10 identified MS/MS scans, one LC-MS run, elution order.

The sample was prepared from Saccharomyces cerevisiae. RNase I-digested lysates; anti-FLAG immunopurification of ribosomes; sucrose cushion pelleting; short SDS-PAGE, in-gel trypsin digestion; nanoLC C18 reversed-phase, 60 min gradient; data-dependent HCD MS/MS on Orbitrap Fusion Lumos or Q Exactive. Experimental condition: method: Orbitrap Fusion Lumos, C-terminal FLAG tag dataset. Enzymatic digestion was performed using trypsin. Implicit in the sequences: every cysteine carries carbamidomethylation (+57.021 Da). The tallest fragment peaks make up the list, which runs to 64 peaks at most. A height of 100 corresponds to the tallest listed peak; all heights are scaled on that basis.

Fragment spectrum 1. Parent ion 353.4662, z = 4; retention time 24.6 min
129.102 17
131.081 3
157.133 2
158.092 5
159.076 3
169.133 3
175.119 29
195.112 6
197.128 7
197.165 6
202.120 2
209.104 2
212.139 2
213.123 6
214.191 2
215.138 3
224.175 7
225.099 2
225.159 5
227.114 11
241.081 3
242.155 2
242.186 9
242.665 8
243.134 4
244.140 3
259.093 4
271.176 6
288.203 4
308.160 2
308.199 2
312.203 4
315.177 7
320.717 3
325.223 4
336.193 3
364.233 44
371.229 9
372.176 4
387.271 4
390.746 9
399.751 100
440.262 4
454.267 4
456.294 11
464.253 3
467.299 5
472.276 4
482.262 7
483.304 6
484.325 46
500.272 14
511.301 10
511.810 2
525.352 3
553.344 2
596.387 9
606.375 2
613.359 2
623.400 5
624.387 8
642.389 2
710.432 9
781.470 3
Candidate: KLEELASRPVIR - confident
Identified fragments: 175.12 y1; 288.20 y2; 387.27 y3; 484.33 y4; 242.67 y4++; 320.72 y5++; 364.23 y6++; 399.75 y7++; 456.29 y8++; 242.19 b2; 371.23 b3; 500.27 b4; 613.36 b5; 158.09 y1-NH3; 271.18 y2-NH3; 467.30 y4-NH3; 623.40 y5-NH3; 312.20 y5-NH3++; 710.43 y6-NH3; 781.47 y7-NH3; 390.75 y7-H2O++; 511.81 y9-H2O++; 224.18 b2-H2O; 225.16 b2-NH3; 482.26 b4-H2O; 214.19 a2; 472.28 a4; 131.08 AS-CO internal; 159.08 AS internal; 169.13 PV-CO internal; 197.13 PV internal; 215.14 LE-CO internal; 241.08 EE-H2O internal; 243.13 LE internal; 244.14 SR internal; 259.09 EE internal; 315.18 ASR internal; 372.18 LEE internal; 440.26 SRPV internal

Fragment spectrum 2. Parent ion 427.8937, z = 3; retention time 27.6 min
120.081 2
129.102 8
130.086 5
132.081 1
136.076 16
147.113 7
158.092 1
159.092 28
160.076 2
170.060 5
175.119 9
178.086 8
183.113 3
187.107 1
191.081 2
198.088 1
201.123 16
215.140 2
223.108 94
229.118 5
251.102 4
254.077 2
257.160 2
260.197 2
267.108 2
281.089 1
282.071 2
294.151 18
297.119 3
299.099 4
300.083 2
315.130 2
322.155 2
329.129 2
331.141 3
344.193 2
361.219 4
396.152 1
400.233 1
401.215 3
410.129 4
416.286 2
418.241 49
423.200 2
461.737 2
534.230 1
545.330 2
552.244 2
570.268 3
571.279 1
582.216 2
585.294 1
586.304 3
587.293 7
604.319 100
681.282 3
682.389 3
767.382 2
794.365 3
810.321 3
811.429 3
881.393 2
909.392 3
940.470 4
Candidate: IDLEEHEGVIK - fairly confident
Identified fragments: 147.11 y1; 260.20 y2; 416.29 y4; 545.33 y5; 682.39 y6; 811.43 y7; 940.47 y8; 229.12 b2; 129.10 y1-H2O; 130.09 y1-NH3; 461.74 y8-H2O++; 201.12 a2

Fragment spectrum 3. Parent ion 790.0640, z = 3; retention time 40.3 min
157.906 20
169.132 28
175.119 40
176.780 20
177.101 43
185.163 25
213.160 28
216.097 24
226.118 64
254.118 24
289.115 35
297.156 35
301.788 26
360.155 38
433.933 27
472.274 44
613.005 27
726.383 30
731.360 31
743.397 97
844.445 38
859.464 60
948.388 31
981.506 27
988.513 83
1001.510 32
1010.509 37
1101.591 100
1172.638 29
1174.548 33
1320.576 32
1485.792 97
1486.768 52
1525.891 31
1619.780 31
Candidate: GFYTNVSNPSSILEKENIAER - fairly confident
Identified fragments: 175.12 y1; 859.46 y7; 988.51 y8; 1101.59 y9; 1485.79 y13; 743.40 y13++; 177.10 a2; 216.10 TN internal

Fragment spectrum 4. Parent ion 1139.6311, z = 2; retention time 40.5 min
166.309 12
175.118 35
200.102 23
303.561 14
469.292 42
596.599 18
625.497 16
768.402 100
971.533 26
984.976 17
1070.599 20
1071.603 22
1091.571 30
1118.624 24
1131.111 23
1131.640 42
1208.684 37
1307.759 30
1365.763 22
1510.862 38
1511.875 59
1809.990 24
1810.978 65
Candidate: AQIRPSDVVLEVGPGTGNLTVR - fairly confident
Identified fragments: 175.12 y1; 971.53 y10; 1070.60 y11; 1510.86 y15; 1809.99 y18; 200.10 b2; 469.29 b4; 768.40 b7; 1208.68 b11; 1131.11 prec-NH3++; 1071.60 y11 13C; 1511.88 y15 13C

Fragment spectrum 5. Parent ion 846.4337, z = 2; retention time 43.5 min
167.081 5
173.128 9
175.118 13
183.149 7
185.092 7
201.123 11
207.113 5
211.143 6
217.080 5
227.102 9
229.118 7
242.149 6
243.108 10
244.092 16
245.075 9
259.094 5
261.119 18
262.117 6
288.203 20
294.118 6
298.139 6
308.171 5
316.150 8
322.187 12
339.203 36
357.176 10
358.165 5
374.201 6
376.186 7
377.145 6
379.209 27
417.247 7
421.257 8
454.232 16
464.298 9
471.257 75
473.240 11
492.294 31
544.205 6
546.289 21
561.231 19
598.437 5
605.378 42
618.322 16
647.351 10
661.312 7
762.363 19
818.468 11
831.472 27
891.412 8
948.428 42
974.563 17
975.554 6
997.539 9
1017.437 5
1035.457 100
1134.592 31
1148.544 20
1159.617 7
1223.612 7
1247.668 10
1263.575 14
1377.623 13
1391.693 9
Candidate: SLDELCGVQLTSTLR - fairly confident
Identified fragments: 175.12 y1; 288.20 y2; 818.47 y7; 974.56 y9; 1134.59 y10; 1247.67 y11; 201.12 b2; 316.15 b3; 298.14 b3-H2O; 173.13 a2

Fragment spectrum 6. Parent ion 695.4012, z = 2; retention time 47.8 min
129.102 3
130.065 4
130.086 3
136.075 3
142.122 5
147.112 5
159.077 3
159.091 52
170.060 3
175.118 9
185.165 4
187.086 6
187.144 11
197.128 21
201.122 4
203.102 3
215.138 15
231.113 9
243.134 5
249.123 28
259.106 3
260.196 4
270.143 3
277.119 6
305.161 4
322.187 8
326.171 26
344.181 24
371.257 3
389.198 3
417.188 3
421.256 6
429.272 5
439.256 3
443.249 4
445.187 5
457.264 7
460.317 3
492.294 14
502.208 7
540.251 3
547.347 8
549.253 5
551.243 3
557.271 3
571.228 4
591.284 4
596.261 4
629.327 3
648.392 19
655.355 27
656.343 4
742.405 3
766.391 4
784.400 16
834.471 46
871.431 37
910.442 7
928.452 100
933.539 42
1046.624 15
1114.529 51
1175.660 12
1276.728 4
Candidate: LTEIVWTSSLIK - confident
Identified fragments: 147.11 y1; 260.20 y2; 460.32 y4; 547.35 y5; 648.39 y6; 834.47 y7; 933.54 y8; 1046.62 y9; 1175.66 y10; 1276.73 y11; 215.14 b2; 344.18 b3; 457.26 b4; 742.41 b6; 129.10 y1-H2O; 130.09 y1-NH3; 197.13 b2-H2O; 326.17 b3-H2O; 439.26 b4-H2O; 187.14 a2; 429.27 a4; 201.12 SL internal; 243.13 EI internal; 443.25 TEIV internal; 159.09 imm W
Probable co-eluting peptide: EFWGSEYAVFR (2+, m/z 695.82): 175.12 y1; 277.12 b2; 322.19 y2; 421.26 y3; 492.29 y4; 655.36 y5; 784.40 y6; 871.43 y7; 928.45 y8; 1114.53 y9

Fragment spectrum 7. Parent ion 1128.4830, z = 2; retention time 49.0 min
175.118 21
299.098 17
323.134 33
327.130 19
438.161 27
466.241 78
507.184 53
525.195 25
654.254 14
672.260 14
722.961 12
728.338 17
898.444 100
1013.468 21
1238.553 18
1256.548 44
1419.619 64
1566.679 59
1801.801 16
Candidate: EPNDSFFYENDGIFDYQR - fairly confident
Identified fragments: 175.12 y1; 466.24 y3; 728.34 y5; 898.44 y7; 1013.47 y8; 1256.55 y10; 1419.62 y11; 1566.68 y12; 1238.55 y10-H2O; 323.13 b3-H2O; 438.16 b4-H2O; 525.20 b5-H2O; 672.26 b6-H2O; 327.13 PND internal

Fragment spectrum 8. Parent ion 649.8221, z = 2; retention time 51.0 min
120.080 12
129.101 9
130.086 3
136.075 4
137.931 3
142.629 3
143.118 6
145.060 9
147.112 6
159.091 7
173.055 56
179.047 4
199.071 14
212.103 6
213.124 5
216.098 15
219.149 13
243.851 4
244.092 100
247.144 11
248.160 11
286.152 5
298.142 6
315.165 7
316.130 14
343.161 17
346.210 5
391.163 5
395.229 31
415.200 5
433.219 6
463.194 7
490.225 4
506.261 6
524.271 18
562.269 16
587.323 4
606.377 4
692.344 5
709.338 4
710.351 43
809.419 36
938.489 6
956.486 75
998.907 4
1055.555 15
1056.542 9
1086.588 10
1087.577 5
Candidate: DGAVFVWEFTK - confident
Identified fragments: 147.11 y1; 248.16 y2; 395.23 y3; 524.27 y4; 710.35 y5; 809.42 y6; 956.49 y7; 1055.56 y8; 173.06 b2; 244.09 b3; 343.16 b4; 490.23 b5; 129.10 y1-H2O; 130.09 y1-NH3; 506.26 y4-H2O; 692.34 y5-H2O; 145.06 a2; 216.10 a3; 315.17 a4; 219.15 VF-CO internal; 247.14 VF internal; 286.15 VW internal; 316.13 WE internal; 346.21 VFV internal; 415.20 VWE internal; 463.19 WEF internal; 562.27 FVWE internal; 120.08 imm F; 159.09 imm W

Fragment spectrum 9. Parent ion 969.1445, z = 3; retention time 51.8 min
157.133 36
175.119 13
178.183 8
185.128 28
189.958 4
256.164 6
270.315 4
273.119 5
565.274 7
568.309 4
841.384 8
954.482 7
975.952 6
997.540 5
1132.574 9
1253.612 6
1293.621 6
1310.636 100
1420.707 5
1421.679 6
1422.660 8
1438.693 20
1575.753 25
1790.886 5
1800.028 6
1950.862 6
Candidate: ALADSGQSILCTIHQPSATLFEQFDR - fairly confident
Identified fragments: 175.12 y1; 565.27 y4; 841.38 y6; 1310.64 y11; 1438.69 y12; 1575.75 y13; 185.13 b2; 256.16 b3; 273.12 y2-NH3; 1421.68 y12-NH3; 157.13 a2

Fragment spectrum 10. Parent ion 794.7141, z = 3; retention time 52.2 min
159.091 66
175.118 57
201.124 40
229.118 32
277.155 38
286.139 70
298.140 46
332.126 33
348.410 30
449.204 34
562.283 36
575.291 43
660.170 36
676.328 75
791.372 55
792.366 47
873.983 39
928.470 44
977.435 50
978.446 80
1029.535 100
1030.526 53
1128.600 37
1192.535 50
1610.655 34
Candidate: GDIYLLDATDLSQWDTNASQR - fairly confident
Identified fragments: 175.12 y1; 575.29 y5; 676.33 y6; 791.37 y7; 977.44 y8; 1192.54 y10; 286.14 b3; 449.20 b4; 562.28 b5; 201.12 LS internal; 229.12 DI internal; 277.16 IY internal; 159.09 imm W